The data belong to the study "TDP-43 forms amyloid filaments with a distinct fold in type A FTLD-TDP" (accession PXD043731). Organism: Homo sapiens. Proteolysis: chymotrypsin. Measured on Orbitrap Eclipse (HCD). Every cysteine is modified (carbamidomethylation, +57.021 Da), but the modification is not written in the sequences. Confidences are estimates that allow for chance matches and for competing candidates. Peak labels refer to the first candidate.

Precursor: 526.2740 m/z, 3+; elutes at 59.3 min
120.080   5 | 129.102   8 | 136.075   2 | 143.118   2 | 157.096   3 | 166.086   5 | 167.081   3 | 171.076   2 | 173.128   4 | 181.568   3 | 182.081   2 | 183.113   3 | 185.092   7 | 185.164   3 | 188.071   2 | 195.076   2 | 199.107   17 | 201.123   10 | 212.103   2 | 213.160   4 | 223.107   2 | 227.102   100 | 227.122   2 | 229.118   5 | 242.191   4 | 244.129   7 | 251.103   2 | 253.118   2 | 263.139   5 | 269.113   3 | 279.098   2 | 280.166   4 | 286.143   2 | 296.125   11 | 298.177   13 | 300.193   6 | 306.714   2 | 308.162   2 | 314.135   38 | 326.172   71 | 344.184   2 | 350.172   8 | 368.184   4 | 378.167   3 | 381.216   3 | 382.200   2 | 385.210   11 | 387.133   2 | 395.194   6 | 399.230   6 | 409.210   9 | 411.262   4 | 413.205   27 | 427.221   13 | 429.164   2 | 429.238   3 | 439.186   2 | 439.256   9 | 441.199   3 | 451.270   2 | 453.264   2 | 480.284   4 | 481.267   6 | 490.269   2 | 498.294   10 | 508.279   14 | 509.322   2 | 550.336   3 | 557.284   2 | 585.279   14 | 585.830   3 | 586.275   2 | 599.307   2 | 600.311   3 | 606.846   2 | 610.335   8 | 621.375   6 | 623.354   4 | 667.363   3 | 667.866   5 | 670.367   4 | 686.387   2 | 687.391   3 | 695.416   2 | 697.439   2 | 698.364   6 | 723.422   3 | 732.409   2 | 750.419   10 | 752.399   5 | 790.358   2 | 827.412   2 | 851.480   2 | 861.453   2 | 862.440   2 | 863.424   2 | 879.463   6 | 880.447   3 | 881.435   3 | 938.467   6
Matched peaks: 136.075: Y immonium, 182.081: y1, 451.270: y3, 550.336: y4, 557.284: a5, 585.279: b5, 621.375: y5, 670.367: a6, 698.364: b6, 732.409: y6-H2O, 750.419: y6, 827.412: b7, 861.453: y7-H2O, 862.440: y7-NH3, 879.463: y7
Peptide candidates: {"REQGNIEEAVRLY": 0.90}
Modified residues: none; Mass error: -0.2 ppm; Intensity explained: 10%; Bonds covered: 7 of 12; From protein: UDP-N-acetylglucosamine--peptide N-acetylglucosaminyltransferase 110 kDa subunit (OGT, O15294); Residues: 338-350; Species: Homo sapiens; Neutral mass: 1575.800 Da; Peptide ends: one end was not made by the enzyme; Stretches of unproven order: R1-N5, R11-L12